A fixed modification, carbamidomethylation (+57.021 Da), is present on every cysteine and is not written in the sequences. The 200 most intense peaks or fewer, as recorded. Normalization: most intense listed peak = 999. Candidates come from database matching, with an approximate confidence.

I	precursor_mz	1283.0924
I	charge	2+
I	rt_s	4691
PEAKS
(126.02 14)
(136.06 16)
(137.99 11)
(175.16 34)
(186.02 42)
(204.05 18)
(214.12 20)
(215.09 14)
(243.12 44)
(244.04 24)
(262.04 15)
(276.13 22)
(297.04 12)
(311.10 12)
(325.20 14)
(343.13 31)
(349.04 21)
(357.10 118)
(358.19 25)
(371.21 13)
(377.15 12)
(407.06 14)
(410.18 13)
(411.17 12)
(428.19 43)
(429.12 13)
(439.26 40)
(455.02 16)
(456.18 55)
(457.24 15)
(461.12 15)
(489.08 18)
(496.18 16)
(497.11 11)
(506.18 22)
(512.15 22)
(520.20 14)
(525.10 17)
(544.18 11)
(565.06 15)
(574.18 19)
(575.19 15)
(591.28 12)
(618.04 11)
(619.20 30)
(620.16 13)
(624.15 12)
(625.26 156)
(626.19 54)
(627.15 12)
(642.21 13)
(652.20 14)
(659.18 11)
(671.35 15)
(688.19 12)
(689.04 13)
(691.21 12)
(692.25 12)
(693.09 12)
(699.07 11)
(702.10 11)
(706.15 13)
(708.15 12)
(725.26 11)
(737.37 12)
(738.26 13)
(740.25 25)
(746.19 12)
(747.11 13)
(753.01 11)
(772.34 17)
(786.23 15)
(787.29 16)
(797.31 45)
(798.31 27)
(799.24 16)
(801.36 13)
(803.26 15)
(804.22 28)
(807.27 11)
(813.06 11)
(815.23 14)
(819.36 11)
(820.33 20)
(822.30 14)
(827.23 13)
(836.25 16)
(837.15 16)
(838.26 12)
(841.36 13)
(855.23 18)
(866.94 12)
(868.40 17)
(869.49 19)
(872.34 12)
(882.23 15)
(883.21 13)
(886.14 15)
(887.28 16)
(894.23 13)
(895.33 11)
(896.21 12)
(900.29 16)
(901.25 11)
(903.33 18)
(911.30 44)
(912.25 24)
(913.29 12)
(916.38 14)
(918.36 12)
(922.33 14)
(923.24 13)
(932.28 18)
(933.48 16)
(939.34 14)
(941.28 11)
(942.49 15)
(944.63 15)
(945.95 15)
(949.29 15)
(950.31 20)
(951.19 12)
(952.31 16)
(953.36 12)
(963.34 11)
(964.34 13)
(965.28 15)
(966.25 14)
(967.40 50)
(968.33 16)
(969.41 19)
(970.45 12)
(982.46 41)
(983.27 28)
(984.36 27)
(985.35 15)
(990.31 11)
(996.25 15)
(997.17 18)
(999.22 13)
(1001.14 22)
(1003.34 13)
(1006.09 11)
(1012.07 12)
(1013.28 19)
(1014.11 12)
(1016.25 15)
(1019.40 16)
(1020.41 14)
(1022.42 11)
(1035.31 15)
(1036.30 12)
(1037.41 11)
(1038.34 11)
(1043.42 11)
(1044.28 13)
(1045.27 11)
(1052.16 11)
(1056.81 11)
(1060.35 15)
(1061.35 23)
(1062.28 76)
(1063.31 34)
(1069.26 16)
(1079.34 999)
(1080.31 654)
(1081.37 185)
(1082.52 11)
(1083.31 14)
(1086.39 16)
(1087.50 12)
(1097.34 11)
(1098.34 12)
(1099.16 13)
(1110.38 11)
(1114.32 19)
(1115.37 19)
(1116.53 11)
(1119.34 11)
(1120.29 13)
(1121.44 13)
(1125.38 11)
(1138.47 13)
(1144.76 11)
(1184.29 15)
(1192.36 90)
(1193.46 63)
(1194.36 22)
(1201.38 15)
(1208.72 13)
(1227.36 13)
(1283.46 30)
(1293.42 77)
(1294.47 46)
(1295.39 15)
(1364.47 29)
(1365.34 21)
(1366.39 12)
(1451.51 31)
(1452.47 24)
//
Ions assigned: y1 (175.16), y2 (276.13), y4 (625.26), y5 (740.25), y6 (797.31), y7 (911.30), y8 (982.46), y9 (1079.34), y10 (1192.36), y11 (1293.42), y12 (1364.47), y13 (1451.51), b2 (243.12), b3 (357.10), b4 (456.18), b5 (619.20), b7 (820.33), b8 (967.40), y9-H2O (1061.35), y9-NH3 (1062.28), b8-NH3 (950.31), a4 (428.19), b3 isotope (358.19), b4 isotope (457.24), b5 isotope (620.16), y4 isotope (626.19), y6 isotope (798.31), y7 isotope (912.25), b8-NH3 isotope (951.19), b8 isotope (968.33), y8 isotope (983.27), y9-NH3 isotope (1063.31), y9 isotope (1080.31), y10 isotope (1193.46), y11 isotope (1294.47), y12 isotope (1365.34), y13 isotope (1452.47)
Proposed peptide: IENVYSNM[Oxidation]FSATIPANGDWYTR
Confidence: secure, 99%
Could also be: none close
Modifications: oxidation on M8; Matched intensity: 55%; Source protein: Tight junction protein ZO-1-like (A0A913X555); Residues: 1029-1050; Taxon: Exaiptasia diaphana

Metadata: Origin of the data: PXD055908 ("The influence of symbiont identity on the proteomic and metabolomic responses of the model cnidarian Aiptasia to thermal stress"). The sample comes from Exaiptasia diaphana. The study asks how the identity of the dinoflagellate symbiont (native Breviolum minutum versus non-native Symbiodinium microadriaticum or Durusdinium trenchii) shapes the host proteome and metabolome response of the anemone Aiptasia to heat stress. Inoculated anemones were kept at control temperature or ramped to 32 °C, with 5 replicate jars per symbiont and temperature, and the host fraction was analysed. The sample: material: host tissue fraction (symbionts removed). Digest: trypsin. Fragmentation: HCD; instrument: Orbitrap Fusion Lumos. Low-resolution MS/MS; allow 0.5 m/z on fragment masses.